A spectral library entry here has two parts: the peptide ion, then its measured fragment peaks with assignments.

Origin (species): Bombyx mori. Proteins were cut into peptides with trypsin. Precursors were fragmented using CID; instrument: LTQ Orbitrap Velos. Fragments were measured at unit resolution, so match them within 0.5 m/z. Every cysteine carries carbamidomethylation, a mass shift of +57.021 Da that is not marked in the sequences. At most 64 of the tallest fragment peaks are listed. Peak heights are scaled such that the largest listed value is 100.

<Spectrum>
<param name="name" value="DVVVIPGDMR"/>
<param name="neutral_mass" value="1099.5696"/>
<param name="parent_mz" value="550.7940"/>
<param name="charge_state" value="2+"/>
<mzs>887.51 886.57 795.64 788.51 787.52 689.42 688.43 687.33 623.55 576.33 575.29 534.28 533.29 532.38 527.42 526.35 509.34 508.30 505.45 504.29 498.48 497.36 492.42 490.46 478.29 457.19 443.75 427.31 413.34 385.38 314.26 312.37 306.28 269.24 251.23 215.21 199.23 187.08</mzs>
<intensities>2 17 2 8 42 6 50 1 2 11 100 2 8 2 8 70 1 3 1 1 2 1 2 1 1 1 4 1 32 3 29 2 3 3 2 13 1 9</intensities>
<ann>"y(8) iso1" "y(8)" "" "y(7) iso1" "y(7)" "y(6) iso1" "y(6)" "" "" "y(5) iso1" "y(5)" "" "" "" "b(5) iso1" "b(5)" "b(5)-H2O iso1" "b(5)-H2O" "" "" "" "" "" "" "y(4)" "" "y(8)^2" "" "b(4)" "" "b(3)" "" "y(2)" "" "" "b(2)" "" "a(2)"</ann>
</Spectrum>
P(correct): 0.99